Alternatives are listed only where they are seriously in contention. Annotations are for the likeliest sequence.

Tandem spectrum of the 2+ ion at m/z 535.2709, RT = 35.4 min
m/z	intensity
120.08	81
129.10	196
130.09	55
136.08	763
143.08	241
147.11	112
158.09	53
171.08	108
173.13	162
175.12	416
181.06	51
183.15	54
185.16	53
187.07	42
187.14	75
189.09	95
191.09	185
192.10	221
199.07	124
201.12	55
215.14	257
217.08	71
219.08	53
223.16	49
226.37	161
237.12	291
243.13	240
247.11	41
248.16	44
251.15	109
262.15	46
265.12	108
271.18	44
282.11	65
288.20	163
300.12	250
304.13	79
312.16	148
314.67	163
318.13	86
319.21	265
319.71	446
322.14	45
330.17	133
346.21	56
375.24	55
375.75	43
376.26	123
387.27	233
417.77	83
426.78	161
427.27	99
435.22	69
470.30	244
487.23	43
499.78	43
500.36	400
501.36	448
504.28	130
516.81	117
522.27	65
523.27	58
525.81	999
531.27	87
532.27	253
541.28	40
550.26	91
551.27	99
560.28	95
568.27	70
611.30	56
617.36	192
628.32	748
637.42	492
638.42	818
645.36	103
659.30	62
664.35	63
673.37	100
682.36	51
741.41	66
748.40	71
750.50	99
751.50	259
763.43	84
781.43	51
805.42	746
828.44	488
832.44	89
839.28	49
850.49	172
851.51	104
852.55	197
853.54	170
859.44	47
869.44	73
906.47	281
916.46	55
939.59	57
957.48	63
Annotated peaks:
175.12: y1
375.24: y3
504.28: y4
617.36: y5
748.40: y6
805.42: y7
906.47: y8
265.12: b2
322.14: b3
158.09: y1-NH3
247.11: b2-H2O
304.13: b3-H2O
237.12: a2
136.08: imm Y
Interpretation: YTGMLETVR
How sure: 0.99
Calculated monoisotopic mass: 1068.5274 Da
Backbone bonds with an ion: 7 of 8
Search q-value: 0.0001
Precursor neutral mass: 1068.527 Da
Residues the ladder does not order: T7-V8

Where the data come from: This one is from Homo sapiens. Sample details: strain: MCF7; material: cells; extract: pan-14-3-3 immunoprecipitation. The sample was digested using trypsin. Instrument: Orbitrap Exploris 480 (fragmentation by HCD).